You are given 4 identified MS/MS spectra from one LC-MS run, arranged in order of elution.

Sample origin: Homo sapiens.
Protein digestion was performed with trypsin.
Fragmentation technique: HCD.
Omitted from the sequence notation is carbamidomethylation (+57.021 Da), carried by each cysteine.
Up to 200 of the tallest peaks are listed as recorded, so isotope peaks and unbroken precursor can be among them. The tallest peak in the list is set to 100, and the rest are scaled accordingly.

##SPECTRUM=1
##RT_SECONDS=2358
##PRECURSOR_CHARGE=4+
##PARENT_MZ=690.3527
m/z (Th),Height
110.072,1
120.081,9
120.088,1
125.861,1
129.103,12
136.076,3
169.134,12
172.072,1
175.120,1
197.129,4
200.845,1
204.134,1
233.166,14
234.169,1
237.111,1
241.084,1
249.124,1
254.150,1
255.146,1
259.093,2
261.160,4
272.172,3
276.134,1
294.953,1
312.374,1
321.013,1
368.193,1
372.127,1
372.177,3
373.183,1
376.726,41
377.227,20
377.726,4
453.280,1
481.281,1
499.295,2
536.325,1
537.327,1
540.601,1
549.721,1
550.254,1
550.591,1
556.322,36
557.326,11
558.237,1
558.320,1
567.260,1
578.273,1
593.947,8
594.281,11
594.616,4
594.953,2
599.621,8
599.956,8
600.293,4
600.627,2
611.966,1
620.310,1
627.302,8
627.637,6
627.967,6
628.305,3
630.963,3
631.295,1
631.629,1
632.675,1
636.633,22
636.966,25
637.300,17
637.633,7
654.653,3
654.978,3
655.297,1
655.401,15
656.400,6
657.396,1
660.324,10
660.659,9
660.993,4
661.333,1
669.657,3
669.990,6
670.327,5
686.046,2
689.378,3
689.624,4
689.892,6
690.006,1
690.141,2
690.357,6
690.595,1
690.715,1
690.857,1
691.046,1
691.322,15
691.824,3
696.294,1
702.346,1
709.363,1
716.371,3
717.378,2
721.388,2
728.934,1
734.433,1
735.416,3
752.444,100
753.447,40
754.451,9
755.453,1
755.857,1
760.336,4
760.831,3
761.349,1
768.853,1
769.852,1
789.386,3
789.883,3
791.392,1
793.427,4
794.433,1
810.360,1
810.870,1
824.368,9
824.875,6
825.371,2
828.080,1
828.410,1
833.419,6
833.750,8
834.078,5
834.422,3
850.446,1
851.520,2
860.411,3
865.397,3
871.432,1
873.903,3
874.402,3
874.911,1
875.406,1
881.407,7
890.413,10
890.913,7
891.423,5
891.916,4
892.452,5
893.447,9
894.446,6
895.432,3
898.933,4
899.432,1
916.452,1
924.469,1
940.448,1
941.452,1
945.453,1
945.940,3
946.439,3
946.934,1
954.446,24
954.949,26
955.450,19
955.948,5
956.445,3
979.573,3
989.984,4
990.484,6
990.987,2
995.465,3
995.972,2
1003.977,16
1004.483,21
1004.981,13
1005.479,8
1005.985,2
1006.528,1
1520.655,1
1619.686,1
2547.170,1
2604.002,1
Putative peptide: FIKFQEMKMQEHSDQVPVGNIPR - secure, 99%
Calculated monoisotopic mass: 2757.3731 Da
Fragment annotation: 752.444 y7, 376.726 y7^2+, 753.447 y7 13C, 556.322 y5, 954.949 b15^2+ 13C, 636.966 b15^3+ 13C, 954.446 b15^2+, 636.633 b15^3+, 1004.483 b16^2+ 13C, 377.227 y7^2+ 13C, 955.450 b15^2+ 13C2, 637.300 b15^3+ 13C2, 1003.977 b16^2+, 233.166 a2, 1004.981 b16^2+ 13C2, 169.134 VP-CO internal, 557.326 y5 13C, 594.281 b14^3+ 13C, 890.413 b14^2+, 120.081 imm. F, 754.451 y7 13C2, 833.750 y21^3+ 13C, 1005.479 b16^2+ 13C3, 593.947 b14^3+, 890.913 b14^2+ 13C, 637.633 b15^3+ 13C3, 881.407 b14-H2O^2+, 669.990 b16^3+ 13C, 833.419 y21^3+, 690.357 p^4+, 955.948 b15^2+ 13C3, 670.327 b16^3+ 13C2, 834.078 y21^3+ 13C2, 261.160 b2, 197.129 VP internal, 594.616 b14^3+ 13C2, 793.427 b6, 377.726 y7^2+ 13C2, 272.172 y2, 995.465 b16-NH3^2+, 789.386 b12^2+, 946.439 b15-NH3^2+ 13C, 669.657 b16^3+, 789.883 b12^2+ 13C, 735.416 y7-NH3, 979.573 y9, 945.940 b15-NH3^2+, 499.295 y4, 995.972 b16-NH3^2+ 13C, 594.953 b14^3+ 13C3, 851.520 y8, 536.325 b4, 368.193 PVGN internal, 946.934 b15-NH3^2+ 13C2, 276.134 FQ internal, 234.169 a2 13C, 255.146 y2-NH3, 924.469 b7, 794.433 b6 13C, 755.453 y7 13C3, 110.072 imm. H, 481.281 PVGNI internal, 537.327 b4 13C, 254.150 PVG internal, 175.120 y1, 172.072 GN internal

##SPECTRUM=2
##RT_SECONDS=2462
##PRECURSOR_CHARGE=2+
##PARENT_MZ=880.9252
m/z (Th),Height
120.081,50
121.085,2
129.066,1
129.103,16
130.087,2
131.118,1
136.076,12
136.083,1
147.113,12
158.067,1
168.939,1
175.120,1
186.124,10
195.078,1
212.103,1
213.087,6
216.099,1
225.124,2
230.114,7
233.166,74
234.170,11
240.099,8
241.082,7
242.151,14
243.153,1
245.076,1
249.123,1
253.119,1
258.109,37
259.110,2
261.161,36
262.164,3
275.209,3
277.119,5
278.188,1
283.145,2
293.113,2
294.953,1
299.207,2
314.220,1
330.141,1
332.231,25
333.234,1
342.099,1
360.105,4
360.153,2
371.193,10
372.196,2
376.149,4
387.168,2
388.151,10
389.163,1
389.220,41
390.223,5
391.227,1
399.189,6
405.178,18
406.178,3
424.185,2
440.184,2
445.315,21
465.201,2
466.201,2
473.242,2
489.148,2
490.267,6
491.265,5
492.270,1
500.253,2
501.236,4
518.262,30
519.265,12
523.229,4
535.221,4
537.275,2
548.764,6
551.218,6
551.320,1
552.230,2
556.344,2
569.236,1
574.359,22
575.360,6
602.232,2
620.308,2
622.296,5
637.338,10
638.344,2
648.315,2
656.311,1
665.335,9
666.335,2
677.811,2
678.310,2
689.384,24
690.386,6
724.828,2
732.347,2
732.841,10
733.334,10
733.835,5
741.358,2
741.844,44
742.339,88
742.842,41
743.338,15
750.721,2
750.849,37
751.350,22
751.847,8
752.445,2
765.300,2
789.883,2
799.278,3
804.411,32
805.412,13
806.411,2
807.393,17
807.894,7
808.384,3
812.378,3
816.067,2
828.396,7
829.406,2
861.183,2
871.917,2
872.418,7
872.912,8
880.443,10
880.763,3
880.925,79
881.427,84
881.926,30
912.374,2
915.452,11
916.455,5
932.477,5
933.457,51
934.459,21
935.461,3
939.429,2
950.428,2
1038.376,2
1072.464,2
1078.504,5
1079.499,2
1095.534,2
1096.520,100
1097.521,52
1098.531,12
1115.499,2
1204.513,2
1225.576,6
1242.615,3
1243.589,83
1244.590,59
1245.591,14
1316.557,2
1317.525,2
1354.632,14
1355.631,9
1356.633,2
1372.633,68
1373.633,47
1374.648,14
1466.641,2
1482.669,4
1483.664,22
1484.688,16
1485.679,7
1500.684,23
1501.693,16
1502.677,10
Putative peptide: FLQEFYQ(deam)DDELGKK - secure, 99%
Calculated monoisotopic mass: 1759.8305 Da
Fragment annotation: 1096.520 y9, 742.339 y12-NH3^2+, 881.427 p^2+ 13C, 1243.589 y10, 880.925 p^2+, 233.166 a2, 1372.633 y11, 1244.590 y10 13C, 1097.521 y9 13C, 933.457 y8, 120.081 imm. F, 1373.633 y11 13C, 741.844 y12-H2O^2+, 389.220 b3, 742.842 y12-NH3^2+ 13C, 258.109 QE internal, 750.849 y12^2+, 261.161 b2, 804.411 y7, 881.926 p^2+ 13C2, 518.262 b4, 332.231 y3, 689.384 y6, 1500.684 y12, 751.350 y12^2+ 13C, 574.359 y5, 1483.664 y12-NH3, 934.459 y8 13C, 445.315 y4, 405.178 QEF internal, 807.393 y13^2+, 1501.693 y12 13C, 129.103 y1-H2O, 743.338 y12-NH3^2+ 13C2, 1354.632 y11-H2O, 242.151 LQ internal, 1245.591 y10 13C2, 805.412 y7 13C, 519.265 b4 13C, 147.113 y1, 1098.531 y9 13C2, 136.076 imm. Y, 915.452 y8-H2O, 234.170 a2 13C, 186.124 GK internal, 371.193 LQE internal, 637.338 a5, 1355.631 y11-H2O 13C, 665.335 b5, 240.099 QE-H2O internal, 751.847 y12^2+ 13C2, 872.418 p-NH3^2+, 807.894 y13^2+ 13C, 230.114 QE-CO internal, 828.396 b6, 490.267 a4, 1225.576 y10-H2O, 548.764 y9^2+, 690.386 y6 13C, 575.360 y5 13C, 622.296 y10^2+, 916.455 y8-H2O 13C, 390.223 b3 13C, 1078.504 y9-H2O, 277.119 EF internal, 1482.669 y12-H2O, 360.105 Q(deam)DD internal, 501.236 b4-NH3, 935.461 y8 13C2, 262.164 b2 13C, 406.178 QEF internal 13C, 275.209 y2, 259.110 EF-H2O internal, 806.411 y7 13C2, 1356.633 y11-H2O 13C2, 500.253 b4-H2O, 871.917 p-H2O^2+, 489.148 Q(deam)DDE internal, 638.344 a5 13C, 556.344 y5-H2O, 299.207 LGK internal, 130.087 y1-NH3, 678.310 y11-NH3^2+, 666.335 b5 13C, 1079.499 y9-H2O 13C, 387.168 QEF-H2O internal, 677.811 y11-H2O^2+, 939.429 b7-H2O, 1072.464 b8, 829.406 b6 13C, 440.184 EFY internal, 121.085 imm. F 13C, 293.113 YQ(deam) internal, 372.196 LQE internal 13C, 333.234 y3 13C, 243.153 LQ internal 13C, 391.227 b3 13C2, 314.220 y3-H2O, 249.123 EF-CO internal, 245.076 Q(deam)D internal

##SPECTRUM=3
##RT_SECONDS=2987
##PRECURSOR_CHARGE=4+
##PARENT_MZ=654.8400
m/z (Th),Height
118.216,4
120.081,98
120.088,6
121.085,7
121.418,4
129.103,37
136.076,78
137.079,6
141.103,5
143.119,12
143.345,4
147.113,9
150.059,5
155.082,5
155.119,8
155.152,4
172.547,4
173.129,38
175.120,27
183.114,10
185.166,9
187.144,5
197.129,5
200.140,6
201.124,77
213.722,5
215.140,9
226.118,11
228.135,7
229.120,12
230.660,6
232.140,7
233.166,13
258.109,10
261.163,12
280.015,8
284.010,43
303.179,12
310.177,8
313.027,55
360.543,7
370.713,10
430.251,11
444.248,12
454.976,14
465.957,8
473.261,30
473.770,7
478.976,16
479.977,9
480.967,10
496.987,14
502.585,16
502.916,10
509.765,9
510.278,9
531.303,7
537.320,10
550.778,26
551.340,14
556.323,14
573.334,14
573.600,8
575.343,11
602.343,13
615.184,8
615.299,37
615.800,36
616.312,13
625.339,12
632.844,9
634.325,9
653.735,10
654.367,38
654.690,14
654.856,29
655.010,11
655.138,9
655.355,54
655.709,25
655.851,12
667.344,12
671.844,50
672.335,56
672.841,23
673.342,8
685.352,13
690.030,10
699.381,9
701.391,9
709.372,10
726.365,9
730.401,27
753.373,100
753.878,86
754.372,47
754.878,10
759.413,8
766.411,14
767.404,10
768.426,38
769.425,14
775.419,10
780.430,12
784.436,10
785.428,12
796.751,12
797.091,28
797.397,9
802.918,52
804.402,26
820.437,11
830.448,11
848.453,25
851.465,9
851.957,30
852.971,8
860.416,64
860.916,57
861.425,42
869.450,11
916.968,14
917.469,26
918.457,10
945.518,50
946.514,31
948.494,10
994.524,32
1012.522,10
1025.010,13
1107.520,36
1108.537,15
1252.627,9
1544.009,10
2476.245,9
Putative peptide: EVVNKDVLDVYIEHRLMMEQR - secure, 99%
Calculated monoisotopic mass: 2615.3200 Da
Fragment annotation: 753.373 y11^2+, 753.878 y11^2+ 13C, 136.076 imm. Y, 201.124 a2, 860.416 y13^2+, 860.916 y13^2+ 13C, 802.918 y12^2+, 671.844 y10^2+, 861.425 y13^2+ 13C2, 615.299 y9^2+, 615.800 y9^2+ 13C, 994.524 b9-H2O, 797.091 y19^3+ 13C, 175.120 y1, 550.778 y8^2+, 917.469 y14^2+ 13C, 502.585 y11^3+, 916.968 y14^2+, 766.411 b7-H2O, 685.352 b6, 229.120 b2, 667.344 b6-H2O, 796.751 y19^3+, 303.179 y2, 767.404 b7-NH3, 784.436 b7, 1012.522 b9, 502.916 y11^3+ 13C, 310.177 b3-H2O, 137.079 imm. Y 13C

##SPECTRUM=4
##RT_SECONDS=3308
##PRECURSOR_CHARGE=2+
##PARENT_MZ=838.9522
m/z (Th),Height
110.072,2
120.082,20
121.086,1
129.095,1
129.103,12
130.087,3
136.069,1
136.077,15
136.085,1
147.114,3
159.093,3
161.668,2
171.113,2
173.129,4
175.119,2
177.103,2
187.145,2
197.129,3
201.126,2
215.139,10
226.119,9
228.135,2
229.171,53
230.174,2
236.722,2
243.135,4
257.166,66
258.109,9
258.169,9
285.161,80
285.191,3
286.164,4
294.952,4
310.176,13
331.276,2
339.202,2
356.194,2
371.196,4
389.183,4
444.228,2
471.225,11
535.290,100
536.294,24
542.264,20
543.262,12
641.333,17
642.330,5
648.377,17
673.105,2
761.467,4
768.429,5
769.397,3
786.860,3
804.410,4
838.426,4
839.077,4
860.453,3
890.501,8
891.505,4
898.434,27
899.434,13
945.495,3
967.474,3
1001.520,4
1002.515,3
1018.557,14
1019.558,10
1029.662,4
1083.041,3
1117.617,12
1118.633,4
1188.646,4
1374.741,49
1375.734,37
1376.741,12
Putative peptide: (ac)-LFADAVQELLPQYK - secure, 99%
Calculated monoisotopic mass: 1675.8821 Da
Fragment annotation: 535.290 y4, 285.161 b2-H2O, 1374.741 y12, 1375.734 y12 13C, 898.434 b8-H2O, 536.294 y4 13C, 542.264 b5-H2O, 120.082 imm. F, 648.377 y5, 641.333 b6-H2O, 136.077 imm. Y, 1018.557 y8, 310.176 y2, 899.434 b8-H2O 13C, 129.103 y1-H2O, 543.262 b5-H2O 13C, 1117.617 y9, 1376.741 y12 13C2, 471.225 b4-H2O, 215.139 EL-CO internal, 1019.558 y8 13C, 258.109 QE internal, 226.119 PQ internal, 890.501 y7, 286.164 b2-H2O 13C, 243.135 EL internal, 371.196 QEL internal, 761.467 y6, 1188.646 y10, 891.505 y7 13C, 1001.520 y8-NH3, 389.183 PQY internal, 769.397 b7-H2O, 1002.515 y8-NH3 13C, 130.087 y1-NH3, 147.114 y1, 339.202 LPQ internal, 356.194 b3-H2O, 228.135 VQ internal, 171.113 AV internal, 121.086 imm. F 13C